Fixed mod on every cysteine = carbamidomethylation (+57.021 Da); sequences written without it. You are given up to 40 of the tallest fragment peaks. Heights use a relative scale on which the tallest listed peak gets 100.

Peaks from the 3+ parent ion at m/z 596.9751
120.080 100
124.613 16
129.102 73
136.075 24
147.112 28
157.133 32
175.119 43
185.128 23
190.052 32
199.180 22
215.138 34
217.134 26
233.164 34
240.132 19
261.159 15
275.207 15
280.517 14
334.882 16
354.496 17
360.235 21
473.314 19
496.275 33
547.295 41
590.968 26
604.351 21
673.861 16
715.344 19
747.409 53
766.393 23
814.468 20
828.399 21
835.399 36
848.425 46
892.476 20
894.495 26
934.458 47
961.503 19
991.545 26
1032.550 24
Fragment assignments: {"y1 +R": 175.12, "y3 +GK": 360.24, "y4 +I": 473.31, "y5 +M": 604.35, "y7 +DE": 848.43, "y8 +I": 961.50, "y9 +A": 1032.55, "y14^2+": 766.39, "b8": 828.40, "b13^2+": 715.34, "b2-H2O": 240.13, "prec-H2O^3+": 590.97}
Peptide call: EKDAALEAIDEMIGKR - 99%
Mods: none; Error: -2.9 ppm; Share of listed intensity explained: 26%; Cleavages seen: 8 of 15; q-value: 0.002; From protein: Succinate--CoA ligase [GDP-forming] subunit beta, mitochondrial (sucg-1, P53589); Taxon: Caenorhabditis elegans

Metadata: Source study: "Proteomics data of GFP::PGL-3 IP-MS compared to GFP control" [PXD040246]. Organism of origin: Caenorhabditis elegans. Sample conditions: material: embryos; treatment: heat stress (26 °C); extract: GFP-Trap immunoprecipitation. enzyme=trypsin. Which instrument and fragmentation? Orbitrap Exploris 480 and HCD.